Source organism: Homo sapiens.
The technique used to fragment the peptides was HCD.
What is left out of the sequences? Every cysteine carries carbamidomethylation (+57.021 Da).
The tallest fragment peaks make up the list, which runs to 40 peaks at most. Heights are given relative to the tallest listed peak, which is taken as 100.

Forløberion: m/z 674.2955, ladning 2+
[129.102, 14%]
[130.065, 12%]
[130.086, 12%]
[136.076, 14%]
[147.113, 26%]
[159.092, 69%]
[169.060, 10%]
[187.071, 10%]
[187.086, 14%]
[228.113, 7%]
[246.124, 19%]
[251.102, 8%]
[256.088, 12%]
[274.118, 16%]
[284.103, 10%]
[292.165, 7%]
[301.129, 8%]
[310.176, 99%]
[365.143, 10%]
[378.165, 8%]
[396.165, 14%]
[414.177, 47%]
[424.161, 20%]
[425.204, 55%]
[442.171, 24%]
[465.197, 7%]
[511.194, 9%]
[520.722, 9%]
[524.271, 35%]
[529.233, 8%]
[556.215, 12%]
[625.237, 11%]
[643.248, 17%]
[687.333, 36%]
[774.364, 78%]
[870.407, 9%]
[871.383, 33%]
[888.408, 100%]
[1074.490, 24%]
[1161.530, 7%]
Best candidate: EGSWNSYVDYK
P(correct): 0.99
PTMs: none; Elemental formula: C61H82N14O21; Calculated mass: 1346.5779 Da; Cleavages seen: 9 of 10; Protein's organism: Homo sapiens; Measured neutral mass: 1346.576 Da
Peak labels:
129.102: y1-18
130.086: y1-17
136.076: imm Y
147.113: y1
159.092: imm W
169.060: b2-18
187.071: b2
246.124: internal SW-28
251.102: internal SY
274.118: internal SW
292.165: y2-18
301.129: internal WN
310.176: y2
365.143: internal NSY
378.165: internal YVD
425.204: y3
442.171: b4-18
465.197: internal SYVD
524.271: y4
529.233: y8-17^2
556.215: b5-18
643.248: b6-18
687.333: y5
774.364: y6
871.383: y7-17
888.408: y7
1074.490: y8